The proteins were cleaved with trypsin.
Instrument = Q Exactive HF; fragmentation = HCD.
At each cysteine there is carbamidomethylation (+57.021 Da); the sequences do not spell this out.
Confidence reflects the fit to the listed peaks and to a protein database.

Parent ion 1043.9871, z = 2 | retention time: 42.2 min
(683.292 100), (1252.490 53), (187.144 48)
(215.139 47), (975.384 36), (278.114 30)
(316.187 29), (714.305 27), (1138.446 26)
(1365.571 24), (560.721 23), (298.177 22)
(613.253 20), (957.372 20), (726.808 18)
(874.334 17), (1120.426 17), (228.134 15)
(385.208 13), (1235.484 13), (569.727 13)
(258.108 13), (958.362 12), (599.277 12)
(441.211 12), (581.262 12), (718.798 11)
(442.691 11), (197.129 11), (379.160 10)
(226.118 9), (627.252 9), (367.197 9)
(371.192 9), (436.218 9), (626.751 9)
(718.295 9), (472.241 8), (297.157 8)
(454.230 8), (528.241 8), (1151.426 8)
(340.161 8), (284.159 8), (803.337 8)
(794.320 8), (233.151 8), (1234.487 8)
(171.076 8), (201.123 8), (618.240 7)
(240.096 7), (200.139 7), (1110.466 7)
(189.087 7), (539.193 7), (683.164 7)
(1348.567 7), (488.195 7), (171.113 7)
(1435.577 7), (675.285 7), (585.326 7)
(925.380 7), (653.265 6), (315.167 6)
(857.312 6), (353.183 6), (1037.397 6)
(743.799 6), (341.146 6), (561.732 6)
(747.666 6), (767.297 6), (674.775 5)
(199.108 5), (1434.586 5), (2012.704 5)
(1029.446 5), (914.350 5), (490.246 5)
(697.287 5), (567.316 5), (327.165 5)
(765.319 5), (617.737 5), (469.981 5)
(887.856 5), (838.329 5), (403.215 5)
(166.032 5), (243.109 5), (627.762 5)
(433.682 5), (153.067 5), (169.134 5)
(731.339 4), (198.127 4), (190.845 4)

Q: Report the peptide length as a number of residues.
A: Length: 19 residues.

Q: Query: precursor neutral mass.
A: Result 2085.960 Da; calc: (m/z − 1.00728) × 2.

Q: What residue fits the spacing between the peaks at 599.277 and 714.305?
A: Gap 115.028: aspartate (D), residue mass 115.027.

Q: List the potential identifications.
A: TPQNSADCTYNLSSTLTLT - almost certain, 98%

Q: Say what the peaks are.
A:
171.113,a2
199.108,b2
215.139,y2-H2O
233.151,y2
297.157,int(NLS-H2O)
315.167,int(NLS)
316.187,y3-H2O
327.165,b3
340.161,int(PQN)
379.160,int(TYN)
403.215,int(STLT)
441.211,b4
528.241,b5
539.193,int(CTYN)
581.262,b6-H2O
599.277,b6
613.253,int(PQNSAD)
714.305,b7
857.312,b8-NH3
874.334,b8
957.372,b9-H2O
958.362,b9-NH3
975.384,b9
1120.426,b10-H2O
1138.446,b10
1234.487,b11-H2O
1252.490,b11
1365.571,b12
1434.586,b13-H2O
1435.577,b13-NH3